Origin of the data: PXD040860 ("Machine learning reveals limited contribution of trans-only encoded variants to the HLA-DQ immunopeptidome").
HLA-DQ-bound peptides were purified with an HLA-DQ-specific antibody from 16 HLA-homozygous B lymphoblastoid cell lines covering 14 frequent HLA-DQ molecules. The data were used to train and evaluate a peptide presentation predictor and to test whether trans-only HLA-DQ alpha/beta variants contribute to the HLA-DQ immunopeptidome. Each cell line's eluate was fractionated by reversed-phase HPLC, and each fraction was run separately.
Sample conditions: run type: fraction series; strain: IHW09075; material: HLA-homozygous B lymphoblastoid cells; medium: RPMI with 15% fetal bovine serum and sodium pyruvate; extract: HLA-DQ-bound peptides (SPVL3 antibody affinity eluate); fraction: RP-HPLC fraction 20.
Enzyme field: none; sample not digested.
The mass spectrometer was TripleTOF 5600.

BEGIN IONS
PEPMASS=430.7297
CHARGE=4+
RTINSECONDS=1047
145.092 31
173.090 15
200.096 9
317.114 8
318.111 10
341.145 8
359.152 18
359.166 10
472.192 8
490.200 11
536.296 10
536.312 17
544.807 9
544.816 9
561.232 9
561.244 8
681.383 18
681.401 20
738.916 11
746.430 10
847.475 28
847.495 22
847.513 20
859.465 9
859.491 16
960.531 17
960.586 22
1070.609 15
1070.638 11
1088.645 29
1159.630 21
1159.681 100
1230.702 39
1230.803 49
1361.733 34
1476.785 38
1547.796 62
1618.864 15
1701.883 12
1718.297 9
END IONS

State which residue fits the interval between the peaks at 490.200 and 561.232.
The spacing comes out at 71.032. That corresponds to alanine (A), residue mass 71.037.

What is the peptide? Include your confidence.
{"TAADMAAQITKRKWE": "99%"}

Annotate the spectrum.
[(145.092, "a2"), (173.090, "b2"), (318.111, "internal-ADM"), (341.145, "b4-H2O"), (359.152, "b4"), (472.192, "b5-H2O"), (490.200, "b5"), (536.296, "y8-NH3²⁺"), (544.816, "y8²⁺"), (561.232, "b6"), (681.383, "y11²⁺"), (746.430, "y5"), (847.475, "y6"), (960.586, "y7"), (1070.609, "y8-H2O"), (1088.645, "y8"), (1159.681, "y9"), (1230.702, "y10"), (1361.733, "y11"), (1476.785, "y12"), (1547.796, "y13"), (1618.864, "y14")]

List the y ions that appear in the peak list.
y5, y6, y7, y8, y9, y10, y11, y12, y13 and y14.

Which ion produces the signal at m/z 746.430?
The ion observed at m/z 746.430 is y5. It represents the last 5 residues (KRKWE), charge 1+.

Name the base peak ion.
The peak at m/z 1159.681 comes from y9, that is, the last 9 residues (AQITKRKWE), charge 1+.